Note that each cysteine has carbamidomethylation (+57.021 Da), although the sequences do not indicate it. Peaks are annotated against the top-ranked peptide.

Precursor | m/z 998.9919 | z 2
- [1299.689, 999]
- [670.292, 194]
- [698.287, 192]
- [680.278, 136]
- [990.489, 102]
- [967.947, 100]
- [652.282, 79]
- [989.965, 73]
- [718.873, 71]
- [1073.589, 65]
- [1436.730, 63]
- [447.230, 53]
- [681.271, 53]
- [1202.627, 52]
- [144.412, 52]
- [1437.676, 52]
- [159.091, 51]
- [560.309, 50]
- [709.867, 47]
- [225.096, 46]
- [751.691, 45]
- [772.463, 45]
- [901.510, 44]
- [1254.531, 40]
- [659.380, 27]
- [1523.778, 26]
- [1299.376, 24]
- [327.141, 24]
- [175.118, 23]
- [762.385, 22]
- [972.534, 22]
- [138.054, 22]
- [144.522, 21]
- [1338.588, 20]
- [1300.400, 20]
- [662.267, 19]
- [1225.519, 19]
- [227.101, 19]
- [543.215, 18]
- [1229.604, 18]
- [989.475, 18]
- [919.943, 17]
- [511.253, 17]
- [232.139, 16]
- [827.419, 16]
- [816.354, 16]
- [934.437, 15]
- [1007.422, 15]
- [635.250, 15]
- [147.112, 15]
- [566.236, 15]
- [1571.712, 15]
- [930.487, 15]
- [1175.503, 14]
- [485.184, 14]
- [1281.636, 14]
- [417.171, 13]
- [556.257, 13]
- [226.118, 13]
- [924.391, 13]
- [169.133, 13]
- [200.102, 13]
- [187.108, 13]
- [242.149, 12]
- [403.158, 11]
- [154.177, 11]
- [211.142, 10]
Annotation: y12 1299.689; a6 670.292; b6 698.287; b6-18 680.278; precursor-17^2 990.489; precursor-18^2 989.965; y13^2 718.873; y10 1073.589; y13 1436.730; y4 447.230; y11 1202.627; b13 1437.676; W immonium 159.091; y5 560.309; y13-18^2 709.867; internal SH 225.096; y7 772.463; y8 901.510; y6 659.380; y14 1523.778; b3-18 327.141; y1 175.118; y14^2 762.385; y9 972.534; b12 1338.588; b11 1225.519; internal PE 227.101; b5-18 543.215; y16^2 919.943; y2 232.139; b9-18 1007.422; b8 924.391; internal WES 403.158
Peptide call: GTWESHPETAELVLSQGR, 0.99
Mods: none
Molecular formula: C86H133N25O30
Calculated mass: 1995.9650 Da
Matched intensity: 77%
Bonds covered: 14 of 17
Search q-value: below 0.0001
Source protein: Guanine nucleotide-binding protein-like 1 (Gnl1, P36916)
Protein's organism: Mus musculus
Order taken from the database: G1-T2, W3-E4, S15-Q16

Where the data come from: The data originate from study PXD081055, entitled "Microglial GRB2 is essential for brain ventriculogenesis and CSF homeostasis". The analysed material came from Mus musculus. Experimental condition: material: whole brain; genotype: wild type (Grb2 fl/fl control). Protein digestion was performed with trypsin. How were the spectra acquired? On Q Exactive Plus, using HCD.